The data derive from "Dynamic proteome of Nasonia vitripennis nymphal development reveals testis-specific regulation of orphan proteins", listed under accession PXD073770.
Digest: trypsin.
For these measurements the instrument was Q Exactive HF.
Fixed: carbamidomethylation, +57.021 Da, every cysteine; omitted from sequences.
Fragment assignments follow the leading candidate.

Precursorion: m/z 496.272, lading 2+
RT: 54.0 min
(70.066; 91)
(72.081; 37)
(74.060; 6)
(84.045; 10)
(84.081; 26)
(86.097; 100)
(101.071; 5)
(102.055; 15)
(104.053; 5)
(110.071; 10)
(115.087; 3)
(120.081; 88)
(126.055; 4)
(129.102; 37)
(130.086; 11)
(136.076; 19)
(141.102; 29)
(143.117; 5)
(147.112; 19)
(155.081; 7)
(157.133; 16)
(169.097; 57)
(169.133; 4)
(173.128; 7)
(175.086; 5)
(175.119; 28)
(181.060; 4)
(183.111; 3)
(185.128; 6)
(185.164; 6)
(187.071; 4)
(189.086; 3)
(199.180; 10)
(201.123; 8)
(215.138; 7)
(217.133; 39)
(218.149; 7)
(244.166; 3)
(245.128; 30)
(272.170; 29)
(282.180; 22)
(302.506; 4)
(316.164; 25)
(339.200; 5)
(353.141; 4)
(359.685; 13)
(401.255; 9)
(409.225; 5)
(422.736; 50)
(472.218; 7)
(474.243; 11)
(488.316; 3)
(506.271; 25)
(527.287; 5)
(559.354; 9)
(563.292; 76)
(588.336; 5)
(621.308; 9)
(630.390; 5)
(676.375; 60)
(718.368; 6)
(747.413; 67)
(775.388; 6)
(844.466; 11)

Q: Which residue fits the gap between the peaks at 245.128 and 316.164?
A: Between the peaks lies a gap of 71.036, matching alanine (A), for which the residue mass is 71.037.

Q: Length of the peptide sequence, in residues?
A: It contains 9 residues.

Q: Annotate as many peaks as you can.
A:
* 175.12 = y1 +R
* 506.27 = y4 +PAY
* 563.29 = y5 +G
* 676.38 = y6 +L
* 747.41 = y7 +A
* 844.47 = y8 +P
* 422.74 = y8++
* 245.13 = b2 +FP
* 316.16 = b3 +A
* 217.13 = a2
* 141.10 = internal PA-CO
* 155.08 = internal GP
* 157.13 = internal AL-CO
* 169.10 = internal PA
* 185.13 = internal AL
* 282.18 = internal PAL
* 339.20 = internal PALG
* 70.07 = immonium P
* 86.10 = immonium L/I
* 120.08 = immonium F
* 136.08 = immonium Y

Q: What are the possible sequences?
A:
  FPALGPAYR, probability 99%